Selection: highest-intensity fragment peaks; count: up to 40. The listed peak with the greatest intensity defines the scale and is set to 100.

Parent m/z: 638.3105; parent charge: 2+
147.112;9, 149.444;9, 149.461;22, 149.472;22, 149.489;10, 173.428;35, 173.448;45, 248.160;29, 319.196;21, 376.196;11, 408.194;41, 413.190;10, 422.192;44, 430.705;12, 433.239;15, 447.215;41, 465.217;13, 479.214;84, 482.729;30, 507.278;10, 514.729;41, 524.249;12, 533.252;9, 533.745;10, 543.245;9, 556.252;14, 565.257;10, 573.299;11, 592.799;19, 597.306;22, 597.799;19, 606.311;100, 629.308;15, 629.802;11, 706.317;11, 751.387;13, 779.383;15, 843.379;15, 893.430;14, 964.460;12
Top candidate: M[Oxidation]DRLSSHNATK (0.99)
Modifications: oxidation on M1 | Formula: C50H86N18O19S | Theoretical neutral mass: 1274.6037 Da | Matched intensity: 52% | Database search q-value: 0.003 | From protein: Ribosomal RNA small subunit methyltransferase A (rsmA, Q181C1) | Observed mass: 1274.606 Da | Order taken from the database: M1-D2, R3-S6
Ion assignments:
147.112;9 [y1+], 149.444;9 [unassigned], 149.461;22 [unassigned], 149.472;22 [unassigned], 149.489;10 [unassigned], 173.428;35 [unassigned], 173.448;45 [unassigned], 248.160;29 [y2+], 319.196;21 [y3+], 376.196;11 [unassigned], 408.194;41 [unassigned], 413.190;10 [b7-H2O++], 422.192;44 [b7++], 430.705;12 [unassigned], 433.239;15 [y4+], 447.215;41 [unassigned], 465.217;13 [unassigned], 479.214;84 [b8++], 482.729;30 [unassigned], 507.278;10 [y9++], 514.729;41 [b9++], 524.249;12 [unassigned], 533.252;9 [unassigned], 533.745;10 [unassigned], 543.245;9 [unassigned], 556.252;14 [b10-H2O++], 565.257;10 [b10++], 573.299;11 [unassigned], 592.799;19 [unassigned], 597.306;22 [unassigned], 597.799;19 [unassigned], 606.311;100 [precursor-CH4SO++], 629.308;15 [precursor-H2O++], 629.802;11 [precursor-NH3++], 706.317;11 [b6+], 751.387;13 [unassigned], 779.383;15 [b7-CH4SO+], 843.379;15 [b7+], 893.430;14 [unassigned], 964.460;12 [b9-CH4SO+]

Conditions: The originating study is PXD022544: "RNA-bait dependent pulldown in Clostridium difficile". Source organism: Clostridioides difficile 630. Sample conditions: strain: 630; material: cell lysate; extract: RNA-bait pull-down eluate (streptavidin beads). The protein sample was treated with trypsin for digestion. Peptides were fragmented with HCD and the spectra were recorded on Orbitrap Fusion.